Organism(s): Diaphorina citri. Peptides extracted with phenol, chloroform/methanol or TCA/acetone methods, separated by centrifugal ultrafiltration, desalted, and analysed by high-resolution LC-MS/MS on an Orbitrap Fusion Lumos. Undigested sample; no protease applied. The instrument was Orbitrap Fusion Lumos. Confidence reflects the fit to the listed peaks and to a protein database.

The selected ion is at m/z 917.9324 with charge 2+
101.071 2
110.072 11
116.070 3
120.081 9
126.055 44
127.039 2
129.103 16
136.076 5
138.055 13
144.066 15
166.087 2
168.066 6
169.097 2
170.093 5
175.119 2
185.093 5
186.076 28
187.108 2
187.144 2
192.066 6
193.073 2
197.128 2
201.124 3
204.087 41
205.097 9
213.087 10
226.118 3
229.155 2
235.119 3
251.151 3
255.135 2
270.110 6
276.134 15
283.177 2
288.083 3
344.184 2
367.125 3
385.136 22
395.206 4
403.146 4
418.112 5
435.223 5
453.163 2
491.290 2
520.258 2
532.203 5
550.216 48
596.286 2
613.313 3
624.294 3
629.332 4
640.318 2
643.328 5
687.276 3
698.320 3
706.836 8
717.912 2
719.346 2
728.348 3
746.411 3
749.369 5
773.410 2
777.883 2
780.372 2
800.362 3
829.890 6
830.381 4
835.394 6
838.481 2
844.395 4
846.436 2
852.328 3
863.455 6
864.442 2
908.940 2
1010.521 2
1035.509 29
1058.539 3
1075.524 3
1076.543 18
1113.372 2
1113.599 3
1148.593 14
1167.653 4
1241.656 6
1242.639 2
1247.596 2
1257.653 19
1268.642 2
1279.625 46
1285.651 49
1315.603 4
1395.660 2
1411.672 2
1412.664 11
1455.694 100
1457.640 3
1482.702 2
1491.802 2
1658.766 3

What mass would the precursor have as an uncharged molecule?
That works out to 1833.850 Da: (m/z − 1.00728) × 2.

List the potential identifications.
FGAFPPRFDLHPDGDF [0.99]

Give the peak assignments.
110.072	imm H
120.081	imm F
166.087	y1
205.097	b2
270.110	PDG internal
276.134	b3
288.083	DGD internal
385.136	PDGD internal
453.163	y4
520.258	b5
532.203	y5-H2O
550.216	y5
613.313	PPRFD internal
643.328	b11++
687.276	y6
698.320	y12-NH3++
706.836	y12++
749.369	b13++
773.410	b7
777.883	b14++
780.372	y13++
800.362	y7
835.394	b15++
844.395	y15++
1035.509	b9
1148.593	b10
1257.653	a11
1285.651	b11
1315.603	y11
1412.664	y12

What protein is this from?
Myosin heavy chain, muscle-like (LOC103512418, A0A3Q0IZQ4), residues 1213 to 1228.

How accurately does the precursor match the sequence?
The expected m/z is 917.9310, making the error +1.5 ppm.

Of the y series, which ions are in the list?
y1, y4, y5, y6, y7, y11, y12, y13 and y15.

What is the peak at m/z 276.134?
m/z 276.134 = b3; the first 3 residues (FGA), charge 1+.